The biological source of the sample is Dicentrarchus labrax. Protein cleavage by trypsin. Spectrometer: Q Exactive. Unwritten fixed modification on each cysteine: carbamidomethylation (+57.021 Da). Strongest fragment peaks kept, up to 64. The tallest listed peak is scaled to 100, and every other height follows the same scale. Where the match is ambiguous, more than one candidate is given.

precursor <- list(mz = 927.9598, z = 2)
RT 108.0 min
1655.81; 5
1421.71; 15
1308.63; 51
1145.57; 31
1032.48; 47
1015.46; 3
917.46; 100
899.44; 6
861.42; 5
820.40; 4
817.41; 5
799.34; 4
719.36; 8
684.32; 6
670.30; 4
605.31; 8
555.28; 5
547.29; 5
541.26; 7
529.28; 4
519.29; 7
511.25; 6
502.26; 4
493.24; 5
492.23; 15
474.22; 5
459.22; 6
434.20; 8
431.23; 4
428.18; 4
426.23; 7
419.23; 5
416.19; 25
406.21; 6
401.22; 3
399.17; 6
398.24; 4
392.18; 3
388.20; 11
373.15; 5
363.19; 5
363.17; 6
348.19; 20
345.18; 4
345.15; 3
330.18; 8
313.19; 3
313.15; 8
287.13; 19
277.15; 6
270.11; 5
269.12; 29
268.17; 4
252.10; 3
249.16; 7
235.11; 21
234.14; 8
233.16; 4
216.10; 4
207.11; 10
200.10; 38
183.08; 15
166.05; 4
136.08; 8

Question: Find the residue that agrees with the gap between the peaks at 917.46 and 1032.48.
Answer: The gap is 115.02, which matches aspartate (D), residue mass 115.03.

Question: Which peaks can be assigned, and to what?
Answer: 136.08 (immonium Y), 183.08 (b2-NH3), 200.10 (b2), 207.11 (int SF-CO), 216.10 (int QS), 234.14 (y2), 235.11 (int SF), 249.16 (int IY-CO), 269.12 (b3-H2O), 270.11 (b3-NH3), 277.15 (int IY), 287.13 (b3), 313.15 (int PTN), 330.18 (int SFI-H2O), 345.15 (int QSF-H2O), 345.18 (y3-H2O), 348.19 (int SFI), 363.17 (int QSF), 363.19 (y3), 392.18 (int YID), 406.21 (a4), 416.19 (b4-H2O), 426.23 (int PTNI), 428.18 (int DPTN), 434.20 (b4), 474.22 (y4-H2O), 492.23 (y4), 511.25 (int SFIY), 519.29 (a5), 529.28 (b5-H2O), 547.29 (b5), 555.28 (int PTNIE), 605.31 (y5), 684.32 (int PTNIEE), 719.36 (y6), 820.40 (y7), 899.44 (y8-H2O), 917.46 (y8), 1015.46 (y9-NH3), 1032.48 (y9), 1145.57 (y10), 1308.63 (y11), 1421.71 (y12), 1655.81 (y14)

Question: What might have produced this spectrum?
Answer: AQSFIYIDPTNIEESK
ID confidence: very high, 99%

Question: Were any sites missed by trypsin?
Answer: Zero.

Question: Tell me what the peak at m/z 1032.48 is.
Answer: m/z 1032.48 is identified as y9, representing the last 9 residues (DPTNIEESK), charge 1+.

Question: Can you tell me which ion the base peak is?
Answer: The identity of the m/z 917.46 peak is y8: the last 8 residues (PTNIEESK), charge 1+.